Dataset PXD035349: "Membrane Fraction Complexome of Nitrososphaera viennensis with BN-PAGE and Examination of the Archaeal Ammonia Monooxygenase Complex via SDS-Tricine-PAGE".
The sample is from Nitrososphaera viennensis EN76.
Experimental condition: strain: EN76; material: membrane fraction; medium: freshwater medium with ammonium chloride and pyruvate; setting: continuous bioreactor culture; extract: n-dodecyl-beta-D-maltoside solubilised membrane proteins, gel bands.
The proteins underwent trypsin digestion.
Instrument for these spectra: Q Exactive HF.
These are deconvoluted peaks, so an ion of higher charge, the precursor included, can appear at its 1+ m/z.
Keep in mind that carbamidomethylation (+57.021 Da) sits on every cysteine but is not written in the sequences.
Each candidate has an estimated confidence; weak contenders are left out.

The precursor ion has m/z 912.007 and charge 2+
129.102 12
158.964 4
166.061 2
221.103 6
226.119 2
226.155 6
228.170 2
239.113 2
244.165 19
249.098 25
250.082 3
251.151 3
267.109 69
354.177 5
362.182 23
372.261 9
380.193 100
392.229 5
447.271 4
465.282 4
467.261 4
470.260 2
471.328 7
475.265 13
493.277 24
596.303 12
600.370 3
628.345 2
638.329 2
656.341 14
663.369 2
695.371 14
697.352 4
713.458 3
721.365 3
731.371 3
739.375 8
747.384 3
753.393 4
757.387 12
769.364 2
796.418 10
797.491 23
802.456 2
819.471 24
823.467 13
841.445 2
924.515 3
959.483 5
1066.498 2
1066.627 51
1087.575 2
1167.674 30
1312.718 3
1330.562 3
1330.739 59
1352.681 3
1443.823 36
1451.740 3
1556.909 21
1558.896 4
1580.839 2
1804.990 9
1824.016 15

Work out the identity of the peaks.
y2 +PK (244.165), y3 +K (372.261), y4 +V (471.328), y5 +E (600.370), y6 +L (713.458), y9 +PQQ (1066.627), y10 +T (1167.674), y11 +Y (1330.739), y12 +I (1443.823), y13 +L (1556.909), b2 +EH (267.109), b3 +L (380.193), b4 +I (493.277), b5 +Y (656.341), b6 +T (757.387), b11 (1352.681), y1-H2O (129.102), y2-H2O (226.155), y11-H2O (1312.718), b2-H2O (249.098), b3-H2O (362.182), b4-H2O (475.265), b5-H2O (638.329), b6-H2O (739.375), a2 (239.113), a4 (465.282), a5 (628.345), internal PQ (226.119), internal VK (228.170), internal HL (251.151), internal PQQ (354.177), internal PQQL (467.261), internal QLEV (470.260), internal PQQLE (596.303), internal PQQLEV (695.371)

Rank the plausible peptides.
EHLIYTPQQLEVKPK
How sure: 99%
Also possible: none found

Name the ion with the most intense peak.
The peak at m/z 380.193 comes from b3, that is, the first 3 residues (EHL), charge 1+.

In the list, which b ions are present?
b2, b3, b4, b5, b6 and b11.

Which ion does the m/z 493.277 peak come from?
m/z 493.277 represents b4, namely the first 4 residues (EHLI), charge 1+.

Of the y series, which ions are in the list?
y2, y3, y4, y5, y6, y9, y10, y11, y12 and y13.